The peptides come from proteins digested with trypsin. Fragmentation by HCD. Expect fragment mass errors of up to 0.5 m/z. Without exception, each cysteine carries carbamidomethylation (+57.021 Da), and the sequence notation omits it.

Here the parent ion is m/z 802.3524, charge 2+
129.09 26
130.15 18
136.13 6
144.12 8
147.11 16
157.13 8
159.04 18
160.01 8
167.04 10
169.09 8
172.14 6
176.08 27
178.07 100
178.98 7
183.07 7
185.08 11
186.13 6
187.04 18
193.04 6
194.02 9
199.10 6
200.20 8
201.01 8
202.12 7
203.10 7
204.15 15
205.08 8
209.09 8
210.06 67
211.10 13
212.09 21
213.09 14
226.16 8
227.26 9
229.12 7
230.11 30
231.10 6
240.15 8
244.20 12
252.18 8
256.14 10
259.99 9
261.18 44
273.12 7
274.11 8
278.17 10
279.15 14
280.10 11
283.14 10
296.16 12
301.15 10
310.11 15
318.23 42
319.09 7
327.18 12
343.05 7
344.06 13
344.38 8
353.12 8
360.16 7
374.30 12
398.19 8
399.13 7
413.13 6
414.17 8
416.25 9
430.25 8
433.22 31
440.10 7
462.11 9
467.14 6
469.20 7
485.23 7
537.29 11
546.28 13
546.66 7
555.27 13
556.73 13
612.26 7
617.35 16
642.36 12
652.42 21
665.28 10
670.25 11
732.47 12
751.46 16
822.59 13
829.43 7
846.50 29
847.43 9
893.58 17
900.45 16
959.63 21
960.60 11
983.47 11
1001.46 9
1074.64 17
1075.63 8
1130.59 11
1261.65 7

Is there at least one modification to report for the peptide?
No modification to report.

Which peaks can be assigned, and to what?
| m/z | ion |
|---|---|
| 129.09 | y1-H2O |
| 147.11 | y1 |
| 159.04 | imm. W |
| 204.15 | y2 |
| 212.09 | b2-H2O |
| 230.11 | b2 |
| 244.20 | y3-NH3 |
| 261.18 | y3 |
| 301.15 | y4-NH3 |
| 318.23 | y4 |
| 327.18 | b3-NH3 |
| 344.06 | b3 |
| 416.25 | y5-NH3 |
| 433.22 | y5 |
| 546.28 | y6 |
| 617.35 | y7 |
| 732.47 | y8 |
| 829.43 | y9-NH3 |
| 846.50 | y9 |
| 847.43 | y9 isotope |
| 959.63 | y10 |
| 960.60 | y10 isotope |
| 1074.64 | y11 |
| 1075.63 | y11 isotope |

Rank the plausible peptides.
NDNWDLNDALDGGGK (99%)

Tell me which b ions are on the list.
b2 and b3.

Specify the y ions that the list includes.
y1, y2, y3, y4, y5, y6, y7, y8, y9, y10 and y11.

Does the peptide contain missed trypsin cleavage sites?
No, none.